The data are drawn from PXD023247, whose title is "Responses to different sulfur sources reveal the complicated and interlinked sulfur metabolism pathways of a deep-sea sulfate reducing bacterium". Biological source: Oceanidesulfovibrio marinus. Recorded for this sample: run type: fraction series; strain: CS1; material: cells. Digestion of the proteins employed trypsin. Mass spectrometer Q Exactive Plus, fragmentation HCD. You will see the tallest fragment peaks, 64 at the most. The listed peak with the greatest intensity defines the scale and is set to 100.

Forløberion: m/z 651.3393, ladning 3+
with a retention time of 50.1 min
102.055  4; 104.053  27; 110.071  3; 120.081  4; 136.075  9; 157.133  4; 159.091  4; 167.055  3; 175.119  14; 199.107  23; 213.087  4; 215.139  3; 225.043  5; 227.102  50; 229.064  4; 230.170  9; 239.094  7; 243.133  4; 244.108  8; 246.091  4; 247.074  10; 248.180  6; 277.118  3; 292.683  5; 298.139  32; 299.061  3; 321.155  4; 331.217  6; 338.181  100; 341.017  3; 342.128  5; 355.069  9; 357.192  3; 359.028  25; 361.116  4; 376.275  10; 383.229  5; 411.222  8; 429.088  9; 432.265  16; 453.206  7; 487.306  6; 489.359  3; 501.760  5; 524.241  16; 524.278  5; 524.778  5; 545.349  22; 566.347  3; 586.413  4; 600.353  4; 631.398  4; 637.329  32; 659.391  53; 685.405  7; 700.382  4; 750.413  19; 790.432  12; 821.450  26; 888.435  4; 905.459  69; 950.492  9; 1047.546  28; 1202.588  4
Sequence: (tmt)-TTLNMDPEAIIADYR
Match probability: 99%
Modified residues: a TMT 6/10/11-plex tag on the N-terminus
Theoretical neutral mass: 1950.9924 Da
Precursor error: +1.9 ppm
Matched intensity: 80%
Cleavages seen: 14 of 14
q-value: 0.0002
From protein: Ferrous iron transport protein B (feoB, A0ABX6NGD5)
Protein positions: 247-261
Protein's organism: Oceanidesulfovibrio marinus
Residues the ladder does not order: none
Annotation: 175.119 = y1 | 338.181 = y2 | 453.206 = y3 | 524.241 = y4 | 637.329 = y5 | 750.413 = y6 | 821.450 = y7 | 950.492 = y8 | 1047.546 = y9 | 524.278 = y9++ | 331.217 = b1 | 432.265 = b2 | 545.349 = b3 | 659.391 = b4 | 790.432 = b5 | 905.459 = b6 | 1202.588 = b9 | 321.155 = y2-NH3 | 888.435 = b6-NH3 | 631.398 = a4 | 199.107 = PE-CO internal | 213.087 = DP internal | 215.139 = TL internal | 227.102 = PE internal | 246.091 = NM internal | 247.074 = MD internal | 298.139 = PEA internal | 342.128 = DPE internal | 361.116 = NMD internal | 411.222 = PEAI internal | 102.055 = Imm-E | 104.053 = Imm-M | 136.075 = Imm-Y | 230.170 = cleaved tag | 524.778 = y9++ isotope